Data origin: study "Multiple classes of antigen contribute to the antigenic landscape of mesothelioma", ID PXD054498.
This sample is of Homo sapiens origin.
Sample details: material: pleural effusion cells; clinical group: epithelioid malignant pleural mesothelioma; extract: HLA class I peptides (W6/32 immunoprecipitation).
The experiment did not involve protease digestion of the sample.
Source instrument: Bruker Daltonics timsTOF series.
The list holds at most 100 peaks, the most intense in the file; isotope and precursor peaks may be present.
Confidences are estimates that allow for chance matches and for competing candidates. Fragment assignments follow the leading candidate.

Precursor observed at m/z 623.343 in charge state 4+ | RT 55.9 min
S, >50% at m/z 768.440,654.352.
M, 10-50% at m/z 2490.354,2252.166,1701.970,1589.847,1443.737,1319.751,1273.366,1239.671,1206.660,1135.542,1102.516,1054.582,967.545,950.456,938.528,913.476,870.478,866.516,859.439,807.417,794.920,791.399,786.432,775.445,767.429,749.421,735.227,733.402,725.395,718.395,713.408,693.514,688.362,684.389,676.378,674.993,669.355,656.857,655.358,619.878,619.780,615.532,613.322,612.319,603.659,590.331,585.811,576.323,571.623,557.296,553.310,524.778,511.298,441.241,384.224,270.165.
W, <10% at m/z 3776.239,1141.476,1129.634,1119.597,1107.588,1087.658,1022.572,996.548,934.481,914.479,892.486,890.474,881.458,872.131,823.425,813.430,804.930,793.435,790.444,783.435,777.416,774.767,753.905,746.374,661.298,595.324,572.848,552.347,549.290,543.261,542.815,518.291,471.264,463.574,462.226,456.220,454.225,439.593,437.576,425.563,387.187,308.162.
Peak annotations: [(384.224, "y6++"), (387.187, "b8-H2O++"), (524.778, "b10-H2O++"), (553.310, "y4"), (590.331, "b11++"), (612.319, "y11-NH3++"), (654.352, "y5"), (655.358, "y5 iso1"), (669.355, "b13++"), (676.378, "b7"), (718.395, "b21+++"), (749.421, "y6-H2O"), (753.905, "b15-NH3++"), (767.429, "y6"), (774.767, "y21+++"), (777.416, "y14-H2O++"), (786.432, "y14++"), (791.399, "b8"), (866.516, "y7"), (967.545, "y8"), (1054.582, "y9"), (1319.751, "b13-H2O"), (2490.354, "parent")]
Proposed peptide: PAVHASLDKFLASVSTVLTSKYR
Estimated probability: 99%
Modified residues: none | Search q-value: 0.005 | Species: Homo sapiens | Precursor neutral mass: 2489.343 Da